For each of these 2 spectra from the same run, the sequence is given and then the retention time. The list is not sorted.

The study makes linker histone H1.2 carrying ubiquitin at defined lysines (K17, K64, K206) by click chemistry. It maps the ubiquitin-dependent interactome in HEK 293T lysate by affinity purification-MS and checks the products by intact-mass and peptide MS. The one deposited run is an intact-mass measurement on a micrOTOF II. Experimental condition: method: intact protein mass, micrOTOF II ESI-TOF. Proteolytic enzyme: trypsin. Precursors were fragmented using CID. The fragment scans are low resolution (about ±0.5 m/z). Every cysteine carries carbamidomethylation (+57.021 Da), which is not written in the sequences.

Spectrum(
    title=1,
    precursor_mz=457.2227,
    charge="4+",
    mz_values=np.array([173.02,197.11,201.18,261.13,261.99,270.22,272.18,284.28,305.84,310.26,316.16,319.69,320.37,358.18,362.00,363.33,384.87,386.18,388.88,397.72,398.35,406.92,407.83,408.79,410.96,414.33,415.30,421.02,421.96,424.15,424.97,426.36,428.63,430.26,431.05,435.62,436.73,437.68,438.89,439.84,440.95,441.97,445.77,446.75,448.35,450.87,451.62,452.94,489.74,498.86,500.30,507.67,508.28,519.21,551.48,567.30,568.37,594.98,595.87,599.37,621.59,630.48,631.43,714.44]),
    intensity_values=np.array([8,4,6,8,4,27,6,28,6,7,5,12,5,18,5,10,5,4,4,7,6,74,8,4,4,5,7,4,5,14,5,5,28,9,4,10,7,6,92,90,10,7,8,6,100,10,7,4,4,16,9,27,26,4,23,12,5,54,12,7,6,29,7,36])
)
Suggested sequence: DRASHASSSDWTPRPR
Posterior probability: 0.99
Alternatives: none
Ion assignments: b5(2+) (284.28); b6(2+) (319.69); b7(2+) (363.33); b8(2+) (406.92); b4 (430.26); b10-H2O(2+) or y8-H2O(2+) (498.86); b10(2+) or y8(2+) (507.67); y9(2+) or b15(3+) (551.48); b5 (567.30); b5+i (568.37); y10(2+) (594.98); y11(2+) (630.48)
Eluted at 8.3 min

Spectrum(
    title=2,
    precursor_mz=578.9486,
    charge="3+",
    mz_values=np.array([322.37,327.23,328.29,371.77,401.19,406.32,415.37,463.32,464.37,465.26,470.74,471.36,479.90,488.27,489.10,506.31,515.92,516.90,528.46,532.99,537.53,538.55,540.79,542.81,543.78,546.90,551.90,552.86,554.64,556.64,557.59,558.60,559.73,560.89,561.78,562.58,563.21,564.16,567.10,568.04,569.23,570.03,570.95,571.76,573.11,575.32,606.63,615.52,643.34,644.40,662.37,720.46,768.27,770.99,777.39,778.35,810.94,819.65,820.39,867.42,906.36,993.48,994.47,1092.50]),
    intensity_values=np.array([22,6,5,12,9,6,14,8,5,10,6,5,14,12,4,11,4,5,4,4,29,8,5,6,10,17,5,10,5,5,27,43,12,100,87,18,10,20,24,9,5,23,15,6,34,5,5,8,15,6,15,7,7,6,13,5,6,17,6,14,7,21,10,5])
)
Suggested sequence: PPTPLHVSEDSSSPER
Posterior probability: 0.99
Alternatives: none
Ion assignments: b6(2+) (322.37); b7(2+) (371.77); y3 (401.19); b8(2+) (415.37); b9-H2O(2+) (470.74); b9(2+) (479.90); y4 (488.27); y4+i (489.10); b5 (506.31); b10(2+) (537.53); y10(2+) or y15(3+) (546.90); prec-H2O(3+) (573.11); y5 (575.32); b6 (643.34); y6 (662.37); y13(2+) (720.46); y14(2+) (770.99); y7 (777.39); y7+i (778.35); y15(2+) (819.65); y8 (906.36); y9 (993.48); y9+i (994.47); y10 (1092.50)
Eluted at 13.4 min